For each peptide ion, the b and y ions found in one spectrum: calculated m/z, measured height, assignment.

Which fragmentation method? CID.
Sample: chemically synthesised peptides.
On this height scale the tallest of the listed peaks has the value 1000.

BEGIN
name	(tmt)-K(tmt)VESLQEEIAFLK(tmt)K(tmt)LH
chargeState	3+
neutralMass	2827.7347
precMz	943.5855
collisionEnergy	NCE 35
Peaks
492.342(38) = y4++
548.884(38) = y5++
572.361(115) = b6++
587.428(115) = b1
622.418(154) = y6++
626.419(115) = y3
636.882(269) = b7++
657.937(154) = y7++
686.497(38) = b2
701.403(769) = b8++
714.479(231) = y8++
757.945(462) = b9++
779.000(115) = y9++
793.464(577) = b10++
815.539(154) = b3
843.521(77) = y10++
866.998(346) = b11++
902.571(77) = b4
907.551(115) = y11++
923.540(154) = b12++
983.677(154) = y4
1007.609(115) = y13++
1015.655(38) = b5
1072.130(77) = y14++
1096.761(154) = y5
1102.169(423) = b13++
1121.664(115) = y15++
1143.714(77) = b6
1243.829(154) = y6
1272.756(115) = b7
1280.798(115) = b14++
1314.866(192) = y7
1337.340(1000) = b15++
1401.799(154) = b8
1427.950(38) = y8
1514.883(38) = b9
1585.920(77) = b10
1732.989(38) = b11
END

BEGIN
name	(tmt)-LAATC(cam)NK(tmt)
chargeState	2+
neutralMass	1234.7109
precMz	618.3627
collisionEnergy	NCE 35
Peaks
343.254(300) = b1
376.276(250) = y1
411.721(10) = y5++
414.291(350) = b2
447.239(40) = y6++
485.328(340) = b3
490.319(180) = y2
586.376(1000) = b4
650.349(170) = y3
746.407(80) = b5
751.397(310) = y4
822.434(340) = y5
860.450(110) = b6
893.471(500) = y6
END

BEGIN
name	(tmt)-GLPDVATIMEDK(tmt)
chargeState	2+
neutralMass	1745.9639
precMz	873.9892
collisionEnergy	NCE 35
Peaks
287.192(210) = b1
376.276(700) = y1
400.276(550) = b2
491.303(190) = y2
497.328(10) = b3
518.781(20) = y7++
568.315(20) = y8++
612.355(1000) = b4
620.345(130) = y3
674.355(30) = y10++
711.424(240) = b5
751.386(390) = y4
782.461(210) = b6
864.470(230) = y5
883.509(80) = b7
965.518(230) = y6
996.593(160) = b8
1036.555(350) = y7
1127.633(110) = b9
1135.623(650) = y8
1250.650(30) = y9
1256.676(130) = b10
1347.703(990) = y10
1371.703(510) = b11
1460.787(20) = y11
END

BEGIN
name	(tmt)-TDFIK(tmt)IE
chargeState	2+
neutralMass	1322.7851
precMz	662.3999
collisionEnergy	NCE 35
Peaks
331.218(110) = b1
446.245(870) = b2
497.295(120) = y6++
532.331(990) = b5++
588.873(1000) = b6++
593.313(150) = b3
618.402(320) = y3
706.397(180) = b4
731.486(220) = y4
878.555(840) = y5
993.582(190) = y6
END

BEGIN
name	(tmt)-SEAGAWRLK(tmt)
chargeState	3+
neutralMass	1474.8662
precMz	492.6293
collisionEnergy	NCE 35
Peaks
188.642(20) = y1++
245.184(10) = y2++
317.202(40) = b1
376.276(530) = y1
446.245(360) = b2
451.792(30) = y5++
480.303(90) = y6++
489.360(300) = y2
515.822(1000) = y7++
517.282(150) = b3
550.806(130) = b8++
574.303(120) = b4
580.343(100) = y8++
645.461(520) = y3
831.540(50) = y4
END

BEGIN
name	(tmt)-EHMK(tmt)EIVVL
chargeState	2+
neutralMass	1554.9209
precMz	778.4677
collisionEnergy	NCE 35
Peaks
359.213(40) = b1
492.789(40) = b4++
496.272(20) = b2
557.310(370) = b5++
599.365(110) = y8++
613.852(720) = b6++
627.312(20) = b3
663.386(1000) = b7++
712.920(1000) = b8++
929.623(40) = y6
1060.664(20) = y7
1197.723(40) = y8
1325.765(10) = b7
END

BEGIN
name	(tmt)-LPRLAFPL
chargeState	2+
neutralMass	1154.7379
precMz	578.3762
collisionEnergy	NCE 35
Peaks
229.155(590) = y2
343.254(420) = b1
355.250(50) = b4++
376.223(90) = y3
390.768(230) = b5++
440.307(10) = b2
447.260(30) = y4
464.303(710) = b6++
512.829(380) = b7++
560.344(40) = y5
596.408(40) = b3
709.492(20) = b4
716.445(20) = y6
780.529(140) = b5
813.498(1000) = y7
927.598(510) = b6
END

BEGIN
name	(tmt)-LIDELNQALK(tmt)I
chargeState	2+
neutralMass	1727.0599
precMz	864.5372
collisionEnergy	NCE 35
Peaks
343.254(80) = b1
456.338(80) = b2
458.295(10) = y6++
489.360(110) = y2
571.365(400) = b3
602.444(90) = y3
636.872(10) = y9++
673.481(90) = y4
693.414(30) = y10++
700.408(150) = b4
798.990(1000) = b10++
801.540(90) = y5
813.492(110) = b5
915.582(100) = y6
927.535(60) = b6
1028.667(100) = y7
1055.593(90) = b7
1126.631(90) = b8
1157.709(330) = y8
1239.715(100) = b9
1272.736(120) = y9
1385.820(110) = y10
END

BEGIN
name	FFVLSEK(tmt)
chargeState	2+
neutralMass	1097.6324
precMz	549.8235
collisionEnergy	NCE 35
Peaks
295.144(450) = b2
376.276(430) = y1
394.213(540) = b3
402.755(250) = y5++
476.289(110) = y6++
505.318(490) = y2
507.297(350) = b4
592.350(1000) = y3
594.329(240) = b5
705.434(630) = y4
723.371(110) = b6
804.503(240) = y5
951.571(30) = y6
END

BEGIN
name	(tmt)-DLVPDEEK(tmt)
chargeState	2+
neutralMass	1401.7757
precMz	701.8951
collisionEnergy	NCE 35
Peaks
345.197(430) = b1
376.276(130) = y1
458.281(400) = b2
473.258(10) = y6++
505.318(130) = y2
529.800(140) = y7++
557.350(830) = b3
634.361(470) = y3
749.388(30) = y4
769.429(350) = b5
846.441(1000) = y5
898.472(60) = b6
945.509(120) = y6
1027.515(80) = b7
1058.593(340) = y7
END

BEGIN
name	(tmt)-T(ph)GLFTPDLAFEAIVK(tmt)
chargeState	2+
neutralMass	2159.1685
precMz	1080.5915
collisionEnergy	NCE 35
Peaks
376.276(420) = y1
411.184(140) = b1
468.206(30) = b2
475.344(240) = y2
560.352(50) = y8++
581.290(220) = b3
588.428(60) = y3
617.866(20) = y9++
659.465(250) = y4
666.392(10) = y10++
716.916(20) = y11++
728.358(300) = b4
788.508(160) = y5
790.450(180) = y12++
829.406(60) = b5
875.503(160) = y14++
926.459(30) = b6
935.576(530) = y6
1006.613(320) = y7
1041.486(370) = b7
1119.698(650) = y8
1154.570(130) = b8
1225.607(110) = b9
1234.724(50) = y9
1331.777(1000) = y10
1372.675(50) = b10
1432.825(380) = y11
1501.718(130) = b11
1572.755(30) = b12
1579.893(260) = y12
1685.839(80) = b13
1749.999(300) = y14
1784.907(140) = b14
END